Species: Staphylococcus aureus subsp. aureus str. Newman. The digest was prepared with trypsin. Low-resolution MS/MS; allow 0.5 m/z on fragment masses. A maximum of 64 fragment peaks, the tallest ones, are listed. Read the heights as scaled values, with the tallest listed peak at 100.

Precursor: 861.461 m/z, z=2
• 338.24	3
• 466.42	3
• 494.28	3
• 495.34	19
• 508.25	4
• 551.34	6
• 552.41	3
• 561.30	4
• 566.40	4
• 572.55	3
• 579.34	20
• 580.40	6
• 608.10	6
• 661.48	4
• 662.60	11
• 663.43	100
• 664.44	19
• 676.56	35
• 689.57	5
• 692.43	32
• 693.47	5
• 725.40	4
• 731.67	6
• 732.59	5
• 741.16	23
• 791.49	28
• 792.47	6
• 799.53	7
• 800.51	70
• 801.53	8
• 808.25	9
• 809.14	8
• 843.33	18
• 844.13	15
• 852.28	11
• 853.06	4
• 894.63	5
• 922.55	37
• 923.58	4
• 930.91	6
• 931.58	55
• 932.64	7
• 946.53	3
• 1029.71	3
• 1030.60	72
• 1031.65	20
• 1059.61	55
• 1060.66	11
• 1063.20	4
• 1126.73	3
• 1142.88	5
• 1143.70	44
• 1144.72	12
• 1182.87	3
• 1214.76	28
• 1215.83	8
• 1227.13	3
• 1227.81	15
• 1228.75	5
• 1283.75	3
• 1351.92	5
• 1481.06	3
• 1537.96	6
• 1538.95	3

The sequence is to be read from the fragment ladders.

The precursor at m/z 861.461, charge 2+, has a neutral mass of 1720.907 Da.

In the y series, reading runs from the C-terminus and begins at water plus a proton (19.018):
y? 495.34: +476.32 = residues left unassigned
y? 566.40: +71.06 = A
y? 663.43: +97.03 = P
y? 800.51: +137.08 = H
y? 931.58: +131.07 = M
y? 1030.60: +99.02 = V
y? 1143.70: +113.10 = L/I
y? 1214.76: +71.06 = A
y? 1351.92: +137.16 = H
Last y ion to MH+: 369.99 = residues left unassigned

The b-ion series, read from the N-terminus, with a start of 1.007 (one proton):
b? 508.25: +507.24 = residues left unassigned
b? 579.34: +71.09 = A
b? 692.43: +113.09 = L/I
b? 791.49: +99.06 = V
b? 922.55: +131.06 = M
b? 1059.61: +137.06 = H
b? 1227.81: +168.20 = maybe A + P; order not shown
b? 1537.96: +310.15 = maybe F + Y, or M(+15.99) + Y; order not shown
Delta (MH+ - H2O - last b): 165.94 = residues left unassigned

That gives {369.99}HALVMHPA{310.15}{165.94}; these steps do not settle the rest. Each L may be isoleucine.

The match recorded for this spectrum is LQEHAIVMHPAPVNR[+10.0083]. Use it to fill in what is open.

LQE weighs 370.185, for the gap of 369.99.
PVN weighs 310.164, for the gap of 310.15.
R[+10.0083] weighs 166.109, for the gap of 165.94.
The peptide's calculated mass is 1720.907 Da.

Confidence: 0.99
Ion assignments: y6 at 663.43, y9 at 1030.60, y7 at 800.51, b9 at 1059.61, y8 at 931.58, y10 at 1143.70, b8 at 922.55, y12++ at 676.56, b6 at 692.43, b7 at 791.49, y11 at 1214.76, y13++ at 741.16, b5 at 579.34, y9 M+1 at 1031.65, y4 at 495.34, b11 at 1227.81, y10 M+1 at 1144.72, b9 M+1 at 1060.66, p-H2O++ at 852.28, y7 M+1 at 801.53, y11 M+1 at 1215.83, y8 M+1 at 932.64, y11++ at 608.10, b7 M+1 at 792.47, b5 M+1 at 580.40, a5 at 551.34, b14 at 1537.96, b6 M+1 at 693.47, a8 at 894.63, y12 at 1351.92, b11 M+1 at 1228.75, b8 M+1 at 923.58, b5-H2O at 561.30, y5 at 566.40, b4 at 508.25, y10++ at 572.55, y10-NH3 at 1126.73, b14 M+1 at 1538.95, y8++ at 466.42